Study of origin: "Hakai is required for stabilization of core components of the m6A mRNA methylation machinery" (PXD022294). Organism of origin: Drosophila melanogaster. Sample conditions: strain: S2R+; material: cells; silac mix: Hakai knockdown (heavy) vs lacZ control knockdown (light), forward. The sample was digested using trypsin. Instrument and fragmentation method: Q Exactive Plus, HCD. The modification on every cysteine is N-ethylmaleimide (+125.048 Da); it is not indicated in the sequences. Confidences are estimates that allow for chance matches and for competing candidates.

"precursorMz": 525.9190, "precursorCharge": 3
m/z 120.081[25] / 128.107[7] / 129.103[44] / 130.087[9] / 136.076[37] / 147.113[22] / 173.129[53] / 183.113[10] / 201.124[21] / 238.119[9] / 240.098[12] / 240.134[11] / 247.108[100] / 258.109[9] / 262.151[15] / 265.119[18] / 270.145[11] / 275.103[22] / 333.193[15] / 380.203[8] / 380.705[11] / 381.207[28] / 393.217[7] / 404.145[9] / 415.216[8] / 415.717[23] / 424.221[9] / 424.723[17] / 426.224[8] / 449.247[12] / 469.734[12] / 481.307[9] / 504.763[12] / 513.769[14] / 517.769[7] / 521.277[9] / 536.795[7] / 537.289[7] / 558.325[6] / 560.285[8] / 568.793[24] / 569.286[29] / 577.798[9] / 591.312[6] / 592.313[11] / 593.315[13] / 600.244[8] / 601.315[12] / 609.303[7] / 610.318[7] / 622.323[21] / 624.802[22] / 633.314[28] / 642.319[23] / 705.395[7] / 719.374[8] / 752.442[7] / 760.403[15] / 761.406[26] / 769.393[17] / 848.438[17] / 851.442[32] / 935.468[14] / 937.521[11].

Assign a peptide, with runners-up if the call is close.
{"EYEQEKFTQM[+15.9949]VK": "confident"}

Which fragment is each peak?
{"y(1)": 147.113, "y(3)": 393.217, "y(4)": 521.277, "y(5)": 622.323, "y(6)": 769.393, "y(7)^2+": 449.247, "y(8)^2+": 513.769, "y(9)^2+": 577.798, "y(10)^2+": 642.319, "y(1)-H2O": 129.103, "y(1)-NH3": 130.087, "y(5)-CH4SO": 558.325, "y(6)-CH4SO": 705.395, "y(8)-H2O^2+": 504.763, "y(9)-H2O^2+": 568.793, "y(9)-NH3^2+": 569.286, "y(10)-CH4SO^2+": 610.318, "y(10)-H2O^2+": 633.314, "b(2)-H2O": 275.103, "b(3)-H2O": 404.145, "a(2)": 265.119, "immonium F": 120.081, "immonium Y": 136.076}

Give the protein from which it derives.
T-complex protein 1 subunit epsilon (CCT5, Q7KKI0), residues 280 to 291 (shared; other genes: 1).